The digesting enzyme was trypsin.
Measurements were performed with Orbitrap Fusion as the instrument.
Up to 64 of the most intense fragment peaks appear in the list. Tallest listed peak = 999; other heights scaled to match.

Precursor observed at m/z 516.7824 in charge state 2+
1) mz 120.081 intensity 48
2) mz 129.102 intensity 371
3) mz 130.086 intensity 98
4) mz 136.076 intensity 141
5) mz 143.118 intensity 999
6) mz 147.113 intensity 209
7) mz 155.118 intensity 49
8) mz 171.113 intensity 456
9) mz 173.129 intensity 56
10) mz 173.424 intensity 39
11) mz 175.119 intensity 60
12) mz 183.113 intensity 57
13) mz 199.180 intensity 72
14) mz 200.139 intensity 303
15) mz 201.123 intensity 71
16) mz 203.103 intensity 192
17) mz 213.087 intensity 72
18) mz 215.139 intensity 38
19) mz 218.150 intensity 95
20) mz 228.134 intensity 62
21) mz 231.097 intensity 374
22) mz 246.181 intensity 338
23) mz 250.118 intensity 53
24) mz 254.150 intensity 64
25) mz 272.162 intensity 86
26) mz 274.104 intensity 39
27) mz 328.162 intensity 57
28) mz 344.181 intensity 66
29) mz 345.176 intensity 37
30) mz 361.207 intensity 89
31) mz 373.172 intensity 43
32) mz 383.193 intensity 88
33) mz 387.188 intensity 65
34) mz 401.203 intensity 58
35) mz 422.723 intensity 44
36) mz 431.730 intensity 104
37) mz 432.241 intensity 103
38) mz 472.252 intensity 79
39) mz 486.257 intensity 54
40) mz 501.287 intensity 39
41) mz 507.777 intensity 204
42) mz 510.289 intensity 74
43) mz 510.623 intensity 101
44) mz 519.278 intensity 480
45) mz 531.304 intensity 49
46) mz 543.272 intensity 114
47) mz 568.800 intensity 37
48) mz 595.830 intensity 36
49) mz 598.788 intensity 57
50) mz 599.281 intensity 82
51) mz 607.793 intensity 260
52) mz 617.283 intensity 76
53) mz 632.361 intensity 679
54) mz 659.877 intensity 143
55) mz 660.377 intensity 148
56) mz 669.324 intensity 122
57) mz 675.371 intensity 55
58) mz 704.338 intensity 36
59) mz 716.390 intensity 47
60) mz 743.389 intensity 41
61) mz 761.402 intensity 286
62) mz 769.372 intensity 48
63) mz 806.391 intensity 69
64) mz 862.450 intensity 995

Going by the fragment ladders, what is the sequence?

Precursor m/z = 516.7824, charge = 2+, neutral mass = 1031.550 Da.

Stepping through the y ions from the C-terminus, beginning from water plus a proton (19.018):
y1 147.113: +128.095 = K
y2 246.181: +99.068 = V
y3 361.207: +115.026 = D
y4 432.241: +71.034 = A
y5 519.278: +87.037 = S
y6 632.361: +113.083 = L/I
y7 761.402: +129.041 = E
y8 862.450: +101.048 = T
Final y -> MH+: 170.11 = a gap consistent with A + V, or G + L/I

b-ion ladder, read starting at the N-terminus, from a single proton (1.007):
b2 171.113: +170.106 = a gap consistent with A + V, or G + L/I
b3 272.162: +101.049 = T
b4 401.203: +129.041 = E

The steps fix [170.106]TELSADVK, where a mass stands for residues that they leave open. Mass does not tell L from I, so L stands for either.

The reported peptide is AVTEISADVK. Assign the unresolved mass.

Gap 170.106 -> AV (170.106)
The whole peptide comes to 1031.550 Da, against 1031.550 measured.

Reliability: firm
Peak labels:
y1-H2O	129.102
y1-NH3	130.086
a2	143.118
y1	147.113
b2	171.113
int. VT-CO	173.129
int. VT-H2O	183.113
int. VT	201.123
int. TE-CO	203.103
int. TE-H2O	213.087
int. TE	231.097
y2	246.181
b3-H2O	254.150
b3	272.162
int. SAD	274.104
y3-NH3	344.181
y3	361.207
int. SADV	373.172
b4-H2O	383.193
int. ISAD	387.188
b4	401.203
y8-H2O++	422.723
y8++	431.730
y4	432.241
parent-H2O++	507.777
y5	519.278
y6	632.361
y7-H2O	743.389
y7	761.402
b8-H2O	769.372
y8	862.450